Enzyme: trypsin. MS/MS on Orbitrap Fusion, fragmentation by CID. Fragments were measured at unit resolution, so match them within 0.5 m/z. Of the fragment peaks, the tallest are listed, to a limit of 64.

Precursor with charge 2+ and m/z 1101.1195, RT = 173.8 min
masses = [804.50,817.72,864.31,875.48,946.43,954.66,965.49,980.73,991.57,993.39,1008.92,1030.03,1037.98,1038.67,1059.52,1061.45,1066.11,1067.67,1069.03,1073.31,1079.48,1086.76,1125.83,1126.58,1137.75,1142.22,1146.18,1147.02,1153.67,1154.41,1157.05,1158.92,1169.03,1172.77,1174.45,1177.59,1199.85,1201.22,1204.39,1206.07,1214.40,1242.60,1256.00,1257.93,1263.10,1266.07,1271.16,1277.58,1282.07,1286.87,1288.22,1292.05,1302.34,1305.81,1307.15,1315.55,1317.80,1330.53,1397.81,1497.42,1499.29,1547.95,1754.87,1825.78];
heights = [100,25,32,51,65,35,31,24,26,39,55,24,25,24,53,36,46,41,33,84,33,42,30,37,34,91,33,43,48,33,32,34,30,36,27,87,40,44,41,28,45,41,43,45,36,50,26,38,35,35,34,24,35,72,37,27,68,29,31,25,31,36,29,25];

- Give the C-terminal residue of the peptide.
  K, lysine.

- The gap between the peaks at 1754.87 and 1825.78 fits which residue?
  The gap amounts to 70.91; the matching residue is alanine (A) at residue mass 71.04.

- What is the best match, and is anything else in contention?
  IAALQAFADQLIAAGHYAK[+229.1629] (99%)

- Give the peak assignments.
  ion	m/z
y5	804.50
y13^2	817.72
y6	875.48
y7	946.43
y8	1059.52
y9	1172.77
b14	1397.81
b17	1754.87
b18	1825.78

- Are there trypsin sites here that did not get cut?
  No missed sites.

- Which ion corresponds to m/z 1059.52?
  m/z 1059.52 is y8: the last 8 residues (IAAGHYAK), charge 1+.

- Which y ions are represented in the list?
  y5, y6, y7, y8, y9 and y13.